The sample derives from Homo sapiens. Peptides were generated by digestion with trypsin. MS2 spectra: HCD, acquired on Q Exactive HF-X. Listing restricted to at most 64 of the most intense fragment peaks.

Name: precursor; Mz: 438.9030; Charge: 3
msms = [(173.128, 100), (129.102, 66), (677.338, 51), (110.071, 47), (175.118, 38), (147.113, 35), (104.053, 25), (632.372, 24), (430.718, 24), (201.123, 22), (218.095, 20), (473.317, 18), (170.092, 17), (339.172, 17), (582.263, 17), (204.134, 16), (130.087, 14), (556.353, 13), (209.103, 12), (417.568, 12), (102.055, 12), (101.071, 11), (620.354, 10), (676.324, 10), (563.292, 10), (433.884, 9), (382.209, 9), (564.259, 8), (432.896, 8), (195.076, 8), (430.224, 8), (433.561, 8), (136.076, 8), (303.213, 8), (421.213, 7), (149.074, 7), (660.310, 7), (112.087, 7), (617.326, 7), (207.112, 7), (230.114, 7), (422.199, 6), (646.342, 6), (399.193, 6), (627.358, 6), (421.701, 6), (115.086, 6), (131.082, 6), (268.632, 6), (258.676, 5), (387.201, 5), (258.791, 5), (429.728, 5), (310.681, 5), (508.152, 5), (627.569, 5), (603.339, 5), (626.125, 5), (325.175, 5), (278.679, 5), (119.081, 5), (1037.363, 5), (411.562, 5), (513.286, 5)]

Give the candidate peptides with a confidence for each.
HAQSGTIM[Oxidation]AVKR (0.99)

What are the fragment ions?
175.118 -> y1+ +R, 303.213 -> y2+ +K, 473.317 -> y4+ +AV, 620.354 -> y5+ +M[Oxidation], 310.681 -> y5++, 209.103 -> b2+ +HA, 582.263 -> b6+, 556.353 -> y5-CH4SO+, 278.679 -> y5-CH4SO++, 677.338 -> b7-H2O+, 339.172 -> b7-H2O++, 417.568 -> prec-CH4SO+++, 432.896 -> prec-H2O+++, 101.071 -> imm Q, 104.053 -> imm M, 110.071 -> imm H, 112.087 -> imm R-NH3

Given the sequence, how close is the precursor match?
Compared with the calculated m/z (438.9031), the error amounts to -0.2 ppm.

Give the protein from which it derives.
Dual specificity mitogen-activated protein kinase kinase 3 (MAP2K3, P46734), residues 83 to 94.

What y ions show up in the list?
y1, y2, y4 and y5.